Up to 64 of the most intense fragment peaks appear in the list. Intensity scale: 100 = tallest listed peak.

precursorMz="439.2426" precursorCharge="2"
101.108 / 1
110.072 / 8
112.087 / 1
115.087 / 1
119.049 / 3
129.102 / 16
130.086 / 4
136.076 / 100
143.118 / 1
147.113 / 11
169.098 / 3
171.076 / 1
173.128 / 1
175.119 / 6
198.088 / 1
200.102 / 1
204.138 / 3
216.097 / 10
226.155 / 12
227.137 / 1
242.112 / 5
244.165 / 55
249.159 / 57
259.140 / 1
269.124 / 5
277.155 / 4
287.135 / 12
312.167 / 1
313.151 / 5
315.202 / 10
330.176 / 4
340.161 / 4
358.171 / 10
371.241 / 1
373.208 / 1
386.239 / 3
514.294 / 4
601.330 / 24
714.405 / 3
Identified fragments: 147.113 is y1 +K; 244.165 is y2 +P; 315.202 is y3 +A; 386.239 is y4 +A; 514.294 is y6 +GA; 601.330 is y7 +S; 714.405 is y8 +I; 277.155 is b2 +YI; 129.102 is y1-H2O; 130.086 is y1-NH3; 226.155 is y2-H2O; 227.137 is y2-NH3; 259.140 is b2-H2O; 249.159 is a2; 169.098 is int AP; 198.088 is int SGA-H2O; 200.102 is int GAA; 216.097 is int SGA; 287.135 is int SGAA; 101.108 is immonium K; 136.076 is immonium Y
Hits:
  YISGAAAPK (0.99)
Mods: none; Molecular formula: C40H64N10O12; Calculated monoisotopic mass: 876.4705 Da; Mass error: +0.1 ppm; Intensity explained: 84%; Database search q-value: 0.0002; Protein: Endoplasmic reticulum protein (NCU06968, Q7SAI1); Protein's organism: Neurospora crassa; Order not fixed by the main ion series: G4-A5

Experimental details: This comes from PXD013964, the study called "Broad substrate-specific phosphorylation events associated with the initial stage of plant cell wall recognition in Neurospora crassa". The material is from Neurospora crassa. The sample: strain: FGSC 2489; genotype: wild type; medium: Vogel's salts, pre-grown on 2% sucrose; treatment: glucomannodextrins; dose: 2 mM; time: 2 minute. Digestion was done with trypsin. The measurements were made on Q Exactive.